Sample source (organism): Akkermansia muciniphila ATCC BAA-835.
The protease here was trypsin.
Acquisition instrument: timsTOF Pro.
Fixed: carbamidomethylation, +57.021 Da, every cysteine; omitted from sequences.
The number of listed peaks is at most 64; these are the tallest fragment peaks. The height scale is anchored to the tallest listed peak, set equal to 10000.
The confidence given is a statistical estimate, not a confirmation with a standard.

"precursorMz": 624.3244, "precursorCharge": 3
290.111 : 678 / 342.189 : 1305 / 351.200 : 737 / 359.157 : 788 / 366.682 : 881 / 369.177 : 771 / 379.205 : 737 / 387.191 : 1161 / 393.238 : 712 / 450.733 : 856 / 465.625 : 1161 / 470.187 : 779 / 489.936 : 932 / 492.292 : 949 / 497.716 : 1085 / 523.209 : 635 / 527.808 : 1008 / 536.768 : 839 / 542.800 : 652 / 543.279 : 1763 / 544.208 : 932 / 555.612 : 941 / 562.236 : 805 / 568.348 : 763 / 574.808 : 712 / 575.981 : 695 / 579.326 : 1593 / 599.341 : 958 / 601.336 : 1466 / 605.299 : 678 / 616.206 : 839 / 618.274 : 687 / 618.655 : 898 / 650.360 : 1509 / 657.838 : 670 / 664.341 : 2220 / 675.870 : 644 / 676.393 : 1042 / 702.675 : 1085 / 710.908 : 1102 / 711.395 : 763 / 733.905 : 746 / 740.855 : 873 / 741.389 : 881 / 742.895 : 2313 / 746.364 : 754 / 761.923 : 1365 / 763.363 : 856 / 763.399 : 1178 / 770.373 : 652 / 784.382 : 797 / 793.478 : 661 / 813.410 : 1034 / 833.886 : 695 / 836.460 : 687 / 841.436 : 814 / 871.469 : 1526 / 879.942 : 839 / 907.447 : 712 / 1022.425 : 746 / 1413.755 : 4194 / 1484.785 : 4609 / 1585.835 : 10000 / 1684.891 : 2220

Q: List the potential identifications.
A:
1. EGVTATDLALHVTQM[+15.9949]LR | confident

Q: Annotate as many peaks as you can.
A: 664.341 [y5+]; 763.399 [y6+]; 450.733 [y7++]; 542.800 [y9++]; 599.341 [y10++]; 1413.755 [y12+]; 1484.785 [y13+]; 742.895 [y13++]; 1585.835 [y14+]; 1684.891 [y15+]; 871.469 [y16++]; 387.191 [b4+]; 733.905 [y13-H2O++]; 369.177 [b4-H2O+]; 618.655 [precursor-NH3+++]